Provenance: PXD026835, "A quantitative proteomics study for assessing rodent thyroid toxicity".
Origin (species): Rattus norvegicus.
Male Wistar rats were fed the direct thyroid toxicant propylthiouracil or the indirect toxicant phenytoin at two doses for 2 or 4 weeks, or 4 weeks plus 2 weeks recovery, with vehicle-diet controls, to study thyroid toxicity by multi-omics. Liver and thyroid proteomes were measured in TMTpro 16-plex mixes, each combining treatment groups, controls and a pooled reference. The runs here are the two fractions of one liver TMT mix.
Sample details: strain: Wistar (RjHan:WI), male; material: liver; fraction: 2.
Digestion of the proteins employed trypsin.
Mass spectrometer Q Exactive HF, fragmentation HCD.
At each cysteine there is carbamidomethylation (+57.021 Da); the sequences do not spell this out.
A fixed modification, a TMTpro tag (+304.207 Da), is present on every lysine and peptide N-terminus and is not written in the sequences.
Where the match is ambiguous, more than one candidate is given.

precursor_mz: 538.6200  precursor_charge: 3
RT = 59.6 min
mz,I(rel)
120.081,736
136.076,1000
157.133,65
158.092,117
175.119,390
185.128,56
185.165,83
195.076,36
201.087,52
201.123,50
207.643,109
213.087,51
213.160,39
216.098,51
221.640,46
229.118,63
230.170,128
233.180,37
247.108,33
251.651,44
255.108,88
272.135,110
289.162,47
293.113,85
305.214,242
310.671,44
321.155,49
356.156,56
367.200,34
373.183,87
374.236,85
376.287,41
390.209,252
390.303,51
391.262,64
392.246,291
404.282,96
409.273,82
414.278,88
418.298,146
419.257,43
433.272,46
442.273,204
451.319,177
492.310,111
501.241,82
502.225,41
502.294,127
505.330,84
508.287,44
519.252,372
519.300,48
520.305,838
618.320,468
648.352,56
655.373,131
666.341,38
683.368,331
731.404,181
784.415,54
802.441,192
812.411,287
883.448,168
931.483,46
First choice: SQYEALVETNR (confidence 99%)
Modified residues: only the fixed ones | Calculated monoisotopic mass: 1612.8381 Da | Precursor error: +0.0 ppm | Bonds covered: 10 of 10 | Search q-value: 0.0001 | Observed mass: 1612.838 Da | Stretches of unproven order: none
Fragment matches: y_1+ +R = 175.119, y_2+ +N = 289.162, y_3+ +T = 390.209, y_4+ +E = 519.252, y_5+ +V = 618.320, y_6+ +L = 731.404, y_7+ +A = 802.441, y_8+ +E = 931.483, b_1+ +S = 392.246, b_2+ +Q = 520.305, b_3+ +Y = 683.368, b_4+ +E = 812.411, b_5+ +A = 883.448, y_1-NH3+ = 158.092, y_2-NH3+ = 272.135, y_3-NH3+ = 373.183, y_4-H2O+ = 501.241, y_4-NH3+ = 502.225, b_2-H2O+ = 502.294, b_3-NH3+ = 666.341, a_2+ = 492.310, a_3+ = 655.373, a_4+ = 784.415, int(AL-CO) = 157.133, int(AL) = 185.128, int(LV-CO) = 185.165, int(EA) = 201.087, int(VE-CO) = 201.123, int(LV) = 213.160, int(TN) = 216.098, int(VE) = 229.118, int(YE) = 293.113, Imm-Y = 136.076, whole tag = 305.214